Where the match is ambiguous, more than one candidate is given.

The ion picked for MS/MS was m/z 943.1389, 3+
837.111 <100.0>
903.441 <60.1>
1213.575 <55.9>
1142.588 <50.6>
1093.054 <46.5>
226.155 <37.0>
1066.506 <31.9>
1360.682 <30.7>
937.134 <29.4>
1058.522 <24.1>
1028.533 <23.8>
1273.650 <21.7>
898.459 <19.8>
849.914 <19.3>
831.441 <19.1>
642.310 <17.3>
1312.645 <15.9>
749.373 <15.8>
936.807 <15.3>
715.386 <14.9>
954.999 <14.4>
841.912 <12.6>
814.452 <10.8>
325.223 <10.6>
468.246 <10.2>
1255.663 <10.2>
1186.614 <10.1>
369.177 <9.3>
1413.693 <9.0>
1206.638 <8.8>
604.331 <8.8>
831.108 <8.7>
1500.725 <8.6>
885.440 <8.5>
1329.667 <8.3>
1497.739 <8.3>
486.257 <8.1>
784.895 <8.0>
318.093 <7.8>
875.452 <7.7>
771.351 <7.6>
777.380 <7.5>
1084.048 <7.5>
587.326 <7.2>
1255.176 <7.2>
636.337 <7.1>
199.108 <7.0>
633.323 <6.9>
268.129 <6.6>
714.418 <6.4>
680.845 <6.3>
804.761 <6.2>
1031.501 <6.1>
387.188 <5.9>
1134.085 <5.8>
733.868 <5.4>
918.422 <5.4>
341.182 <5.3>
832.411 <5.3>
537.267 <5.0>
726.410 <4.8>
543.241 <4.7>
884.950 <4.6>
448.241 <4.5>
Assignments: y5+ at 587.326; y6+ at 715.386; y7+ at 814.452; y9+ at 1058.522; y10+ at 1186.614; y11+ at 1273.650; y12+ at 1360.682; y12++ at 680.845; y13+ at 1497.739; y13++ at 749.373; y14++ at 784.895; y15++ at 841.912; y16++ at 898.459; y17++ at 954.999; y18++ at 1028.533; y19++ at 1093.054; y20++ at 1142.588; y21++ at 1206.638; y22+++ at 837.111; y23+++ at 875.452; b3+ at 318.093; b5+ at 543.241; b6+ at 642.310; b7+ at 771.351; b8+ at 918.422; b9+ at 1031.501; b12+ at 1329.667; b13++ at 733.868; b14++ at 777.380; b16++ at 884.950; y19-H2O++ at 1084.048; y20-NH3++ at 1134.085; b12-NH3+ at 1312.645; prec-H2O+++ at 936.807; prec-NH3+++ at 937.134; int(PK) at 226.155; int(PKV) at 325.223; int(DPK) at 341.182; int(PKVEFL) at 714.418
Ranking:
#1 SDDPKVEFLLNAHSSKDEVQNAVQR with an M+1 precursor | fairly high
Theoretical neutral mass: 2825.3944 Da
Protein match: Collagen alpha-3(VI) chain (COL6A3, P12111)
Position in protein: 1277-1301
Species: Homo sapiens
Neutral mass: 2826.395 Da (M+1 peak)
Residues whose order the peaks leave open: S1-D2, D17-E18, N21-R25

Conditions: The sample was prepared from Homo sapiens. Recorded for this sample: material: lung tissue; clinical group: adjacent non-malignant lung tissue; method: nanoLC-MS/MS, Q Exactive Plus, data-dependent, label-free. MS/MS fragmentation: HCD.